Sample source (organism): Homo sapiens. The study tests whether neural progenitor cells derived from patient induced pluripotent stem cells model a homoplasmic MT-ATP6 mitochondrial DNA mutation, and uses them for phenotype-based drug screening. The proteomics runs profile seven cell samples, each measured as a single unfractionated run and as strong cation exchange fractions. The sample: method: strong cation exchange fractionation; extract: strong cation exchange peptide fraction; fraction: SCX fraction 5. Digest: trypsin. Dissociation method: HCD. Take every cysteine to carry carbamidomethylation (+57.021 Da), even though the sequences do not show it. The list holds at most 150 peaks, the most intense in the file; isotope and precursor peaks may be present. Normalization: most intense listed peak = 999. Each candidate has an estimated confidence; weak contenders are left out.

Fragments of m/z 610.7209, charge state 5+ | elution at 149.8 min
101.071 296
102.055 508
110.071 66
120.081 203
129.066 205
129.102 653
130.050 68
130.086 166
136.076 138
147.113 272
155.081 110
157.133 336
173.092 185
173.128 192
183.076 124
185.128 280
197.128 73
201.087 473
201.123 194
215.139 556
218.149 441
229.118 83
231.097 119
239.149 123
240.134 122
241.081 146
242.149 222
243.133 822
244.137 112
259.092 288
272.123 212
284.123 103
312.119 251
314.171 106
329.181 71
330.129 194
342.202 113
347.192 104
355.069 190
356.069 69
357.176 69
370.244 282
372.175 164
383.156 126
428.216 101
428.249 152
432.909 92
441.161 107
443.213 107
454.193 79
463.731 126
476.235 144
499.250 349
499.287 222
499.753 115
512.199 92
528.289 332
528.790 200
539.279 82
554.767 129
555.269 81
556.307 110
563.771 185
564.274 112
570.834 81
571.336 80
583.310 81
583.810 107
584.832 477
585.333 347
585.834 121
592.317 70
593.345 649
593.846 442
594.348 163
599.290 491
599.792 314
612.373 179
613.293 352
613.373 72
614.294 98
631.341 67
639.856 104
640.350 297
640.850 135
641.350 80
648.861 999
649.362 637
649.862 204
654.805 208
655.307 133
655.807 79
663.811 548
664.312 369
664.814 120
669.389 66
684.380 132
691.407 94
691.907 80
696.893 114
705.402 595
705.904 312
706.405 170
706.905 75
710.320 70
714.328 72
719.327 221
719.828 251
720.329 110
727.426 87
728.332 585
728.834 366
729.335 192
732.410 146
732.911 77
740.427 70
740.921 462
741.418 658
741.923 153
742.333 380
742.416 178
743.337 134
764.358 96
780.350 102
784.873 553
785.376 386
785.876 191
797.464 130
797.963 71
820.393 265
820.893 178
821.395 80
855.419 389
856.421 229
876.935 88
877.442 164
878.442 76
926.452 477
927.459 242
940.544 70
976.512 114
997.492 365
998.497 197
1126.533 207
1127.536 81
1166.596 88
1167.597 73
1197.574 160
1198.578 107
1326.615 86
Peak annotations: 147.11 = y1; 218.15 = y2; 347.19 = y3; 476.24 = y4; 613.29 = y5; 742.33 = y6; 855.42 = y7; 428.22 = y7++; 926.45 = y8; 463.73 = y8++; 997.49 = y9; 499.25 = y9++; 1126.53 = y10; 563.77 = y10++; 1197.57 = y11; 599.29 = y11++; 1326.62 = y12; 663.81 = y12++; 728.33 = y13++; 784.87 = y14++; 820.39 = y15++; 876.94 = y16++; 370.24 = b3; 499.29 = b4; 612.37 = b5; 741.42 = b6; 940.54 = b8; 528.29 = b9++; 584.83 = b10++; 648.86 = b11++; 432.91 = b11+++; 705.40 = b12++; 740.92 = b13++; 797.46 = b14++; 129.10 = y1-H2O; 130.09 = y1-NH3; 201.12 = y2-NH3; 329.18 = y3-H2O; 554.77 = y10-H2O++; 654.81 = y12-H2O++; 719.33 = y13-H2O++; 239.15 = b2-H2O; 240.13 = b2-NH3; 120.08 = b2-H2O++; 639.86 = b11-H2O++; 640.35 = b11-NH3++; 696.89 = b12-NH3++; 732.41 = b13-NH3++; 157.13 = int(LA-CO); 173.09 = int(EA-CO); 183.08 = int(EA-H2O); 185.13 = int(LA); 201.09 = int(EA); 215.14 = int(IE-CO); 229.12 = int(DI); 231.10 = int(EE-CO); 241.08 = int(EE-H2O); 242.15 = int(QI); 243.13 = int(IE); 259.09 = int(EE); 272.12 = int(AEA); 312.12 = int(EEA-H2O); 314.17 = int(ALE); 330.13 = int(EEA); 357.18 = int(DIQ); 372.18 = int(ELE); 428.25 = int(KADI); 443.21 = int(ALEE); 101.07 = imm Q; 102.06 = imm E; 110.07 = imm H; 244.14 = int(IE) iso1; 499.75 = y9++ iso1; 528.79 = b9++ iso1; 555.27 = y10-H2O++ iso1; 564.27 = y10++ iso1; 585.33 = b10++ iso1; 585.83 = b10++ iso2; 599.79 = y11++ iso1; 613.37 = b5 iso1; 614.29 = y5 iso1; 640.85 = b11-NH3++ iso1; 641.35 = b11-NH3++ iso2; 649.36 = b11++ iso1; 649.86 = b11++ iso2; 655.31 = y12-H2O++ iso1; 655.81 = y12-H2O++ iso2; 664.31 = y12++ iso1; 664.81 = y12++ iso2; 705.90 = b12++ iso1; 706.41 = b12++ iso2; 706.91 = b12++ iso3; 719.83 = y13-H2O++ iso1; 720.33 = y13-H2O++ iso2; 728.83 = y13++ iso1; 729.34 = y13++ iso2; 732.91 = b13-NH3++ iso1; 742.42 = b6 iso1; 743.34 = y6 iso1; 785.38 = y14++ iso1; 785.88 = y14++ iso2; 797.96 = b14++ iso1; 820.89 = y15++ iso1; 821.40 = y15++ iso2; 856.42 = y7 iso1; 877.44 = y16++ iso1; 927.46 = y8 iso1; 998.50 = y9 iso1; 1127.54 = y10 iso1; 1198.58 = y11 iso1
Best hit: KQIELEKADIQLALEEAEAALEHEEAK picked at isotope +1 90%
Mods: none; Formula: C132H218N34O48; Calculated monoisotopic mass: 3047.5663 Da; Share of listed intensity explained: 84%; Cleavages seen: 23 of 26; Protein's organism: Homo sapiens; Precursor neutral mass: 3048.568 Da (M+1 peak)